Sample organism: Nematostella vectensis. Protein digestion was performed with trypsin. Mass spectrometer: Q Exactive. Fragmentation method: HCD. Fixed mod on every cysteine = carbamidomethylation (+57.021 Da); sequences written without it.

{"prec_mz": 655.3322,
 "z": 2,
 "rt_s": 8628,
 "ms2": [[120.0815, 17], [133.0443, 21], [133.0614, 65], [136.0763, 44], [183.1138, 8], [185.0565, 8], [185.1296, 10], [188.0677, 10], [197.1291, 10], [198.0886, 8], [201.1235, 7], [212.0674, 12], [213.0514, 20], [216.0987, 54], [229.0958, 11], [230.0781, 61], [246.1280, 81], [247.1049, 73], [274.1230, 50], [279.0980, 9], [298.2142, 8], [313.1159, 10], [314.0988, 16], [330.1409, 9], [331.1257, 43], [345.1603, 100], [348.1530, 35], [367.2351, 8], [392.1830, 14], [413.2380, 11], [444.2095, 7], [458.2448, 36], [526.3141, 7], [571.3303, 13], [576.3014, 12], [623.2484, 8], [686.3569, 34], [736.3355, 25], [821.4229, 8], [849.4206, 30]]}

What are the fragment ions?
ion	m/z
a1	133.04
y1	133.06
imm Y	136.08
internal LA	185.13
internal TN-H2O	198.09
internal TN	216.10
y2-H2O	229.10
y2-NH3	230.08
a2	246.13
y2	247.10
b2	274.12
internal DY	279.10
internal LAL	298.21
y3-H2O	330.14
y3-NH3	331.13
b3	345.16
y3	348.15
internal LDY	392.18
internal ALLD	413.24
y4-NH3	444.21
b4	458.24
b5	571.33
b6	686.36
a7	821.42
b7	849.42

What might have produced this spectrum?
CLALLDYLTNN (0.99)

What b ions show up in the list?
b2, b3, b4, b5, b6 and b7.

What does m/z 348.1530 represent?
Peak at m/z 348.1530, assigned y3: the last 3 residues (TNN), charge 1+.